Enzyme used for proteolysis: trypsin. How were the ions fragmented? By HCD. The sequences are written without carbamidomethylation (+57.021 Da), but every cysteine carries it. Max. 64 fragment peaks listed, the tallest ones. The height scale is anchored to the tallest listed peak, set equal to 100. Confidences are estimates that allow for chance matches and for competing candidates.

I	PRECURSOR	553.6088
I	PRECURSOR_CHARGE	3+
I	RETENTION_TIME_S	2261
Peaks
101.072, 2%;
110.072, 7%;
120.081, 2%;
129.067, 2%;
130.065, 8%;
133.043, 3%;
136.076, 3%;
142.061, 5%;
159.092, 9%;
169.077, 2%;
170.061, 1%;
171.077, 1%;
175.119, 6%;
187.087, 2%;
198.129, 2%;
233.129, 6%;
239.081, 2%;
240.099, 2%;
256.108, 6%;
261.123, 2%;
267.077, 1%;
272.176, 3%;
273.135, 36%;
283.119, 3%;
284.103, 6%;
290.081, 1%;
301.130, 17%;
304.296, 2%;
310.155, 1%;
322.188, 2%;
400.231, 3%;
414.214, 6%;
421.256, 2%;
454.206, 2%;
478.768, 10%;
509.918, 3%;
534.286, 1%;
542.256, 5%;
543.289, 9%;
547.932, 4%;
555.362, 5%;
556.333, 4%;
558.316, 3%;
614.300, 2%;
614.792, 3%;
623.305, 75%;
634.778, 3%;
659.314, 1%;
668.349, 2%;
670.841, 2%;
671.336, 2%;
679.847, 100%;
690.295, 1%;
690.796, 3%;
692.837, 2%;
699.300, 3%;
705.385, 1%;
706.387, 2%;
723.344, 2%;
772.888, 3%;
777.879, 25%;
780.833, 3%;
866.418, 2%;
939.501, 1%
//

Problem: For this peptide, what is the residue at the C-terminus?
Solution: Arginine, symbol R.

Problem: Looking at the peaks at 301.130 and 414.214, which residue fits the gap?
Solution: The observed gap, 113.084, agrees with the residue mass of leucine or isoleucine (L/I), 113.084.

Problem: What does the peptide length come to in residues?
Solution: Residue count: 13.

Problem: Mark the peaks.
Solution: 175.119 y1 | 400.231 y3 | 556.333 y4 | 478.768 y8++ | 543.289 y9++ | 623.305 y10++ | 679.847 y11++ | 772.888 y12++ | 301.130 b2 | 414.214 b3 | 668.349 y5-NH3 | 939.501 y8-NH3 | 534.286 y9-H2O++ | 614.300 y10-H2O++ | 614.792 y10-NH3++ | 670.841 y11-H2O++ | 671.336 y11-NH3++ | 283.119 b2-H2O | 284.103 b2-NH3 | 273.135 a2 | 547.932 parent-NH3+++ | 290.081 int CE | 101.072 immonium Q | 133.043 immonium C(cam) | 159.092 immonium W

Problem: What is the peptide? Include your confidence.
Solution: {"NWICEGTLERPQR": "99%"}

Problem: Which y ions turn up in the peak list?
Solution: y1, y3, y4, y8, y9, y10, y11 and y12.

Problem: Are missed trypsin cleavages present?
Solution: Zero missed sites.

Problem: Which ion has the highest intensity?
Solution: Ion: y11++. m/z: 679.847. Corresponds to the last 11 residues (ICEGTLERPQR), charge 2+.

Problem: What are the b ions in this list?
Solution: b2 and b3.